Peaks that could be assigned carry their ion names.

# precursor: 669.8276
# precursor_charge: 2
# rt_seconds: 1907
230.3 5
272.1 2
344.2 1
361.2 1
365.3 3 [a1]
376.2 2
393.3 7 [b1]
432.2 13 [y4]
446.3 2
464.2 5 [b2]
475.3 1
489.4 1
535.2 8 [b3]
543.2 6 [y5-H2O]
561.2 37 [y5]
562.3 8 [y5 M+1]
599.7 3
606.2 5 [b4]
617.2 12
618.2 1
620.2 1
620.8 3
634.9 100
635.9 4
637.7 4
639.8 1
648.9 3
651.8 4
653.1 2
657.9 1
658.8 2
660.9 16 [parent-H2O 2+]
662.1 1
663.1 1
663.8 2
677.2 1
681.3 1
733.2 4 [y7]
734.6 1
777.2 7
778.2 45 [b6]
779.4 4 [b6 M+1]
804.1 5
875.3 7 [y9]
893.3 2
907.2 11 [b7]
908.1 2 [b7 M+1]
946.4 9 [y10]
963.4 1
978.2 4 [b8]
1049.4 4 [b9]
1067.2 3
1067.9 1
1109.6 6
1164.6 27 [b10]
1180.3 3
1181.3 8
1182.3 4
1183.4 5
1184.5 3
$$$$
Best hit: [TMT6plex]-YAAAGDEAADR
Estimated probability: 99%
Also possible: none
Calculated monoisotopic mass: 1337.6414 Da
Mass error: -0.6 ppm
Protein's organism: Mus musculus
Measured neutral mass: 1337.641 Da
Order not fixed by the main ion series: G5-D6

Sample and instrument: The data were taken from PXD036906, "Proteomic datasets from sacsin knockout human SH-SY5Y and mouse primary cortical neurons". The analysed material came from Mus musculus. The sample was digested using trypsin. Fragment ions were generated by CID. Fragment tolerance: 0.5 m/z.